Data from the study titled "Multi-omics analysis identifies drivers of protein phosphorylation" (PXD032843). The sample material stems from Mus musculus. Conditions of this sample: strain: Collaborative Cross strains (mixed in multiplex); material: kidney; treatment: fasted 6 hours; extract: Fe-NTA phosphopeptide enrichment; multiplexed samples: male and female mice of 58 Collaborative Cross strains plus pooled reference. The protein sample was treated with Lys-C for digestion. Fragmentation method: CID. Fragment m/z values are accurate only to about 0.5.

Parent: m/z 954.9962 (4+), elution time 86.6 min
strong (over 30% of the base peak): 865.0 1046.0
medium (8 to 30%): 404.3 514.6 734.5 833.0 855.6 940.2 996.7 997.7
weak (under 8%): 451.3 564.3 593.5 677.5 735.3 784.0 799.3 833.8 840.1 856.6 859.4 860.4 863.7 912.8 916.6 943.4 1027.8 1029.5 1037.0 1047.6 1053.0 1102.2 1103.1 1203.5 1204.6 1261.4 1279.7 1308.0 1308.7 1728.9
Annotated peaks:
| m/z | ion |
|---|---|
| 451.3 | y1 +K(+304.21) |
| 564.3 | y2 +I |
| 677.5 | y3 +L |
| 734.5 | y4 +G |
| 1027.8 | y7 +PPV |
| 514.6 | y7++ |
| 833.0 | y13++ |
| 1102.2 | y18++ |
| 1308.0 | y22++ |
| 404.3 | b1 +(+304.21)-V |
| 859.4 | b6 |
| 916.6 | b7 +G |
| 1203.5 | b10 +GTE |
| 784.0 | y13-H3PO4++ |
| 1053.0 | y18-H3PO4++ |
| 855.6 | b15-H2O++ |
| 860.4 | b6 isotope |
Peptide call: (+304.21)-VPMAGVGGTEGPEQLPAPC(+57.02)PSQTGS(+79.97)PPVGLIK(+304.21)
Est. probability: 65%
Other candidates: (+304.21)-VPMAGVGGTEGPEQLPAPC(+57.02)PS(+79.97)QTGSPPVGLIK(+304.21) (confidence 15%); (+304.21)-VPMAGVGGTEGPEQLPAPC(+57.02)PSQT(+79.97)GSPPVGLIK(+304.21) (confidence 10%)
Same sequence; the site is what is uncertain.
Source protein: Ataxin-2-like protein (Atxn2l, Q7TQH0); Observed mass: 3815.956 Da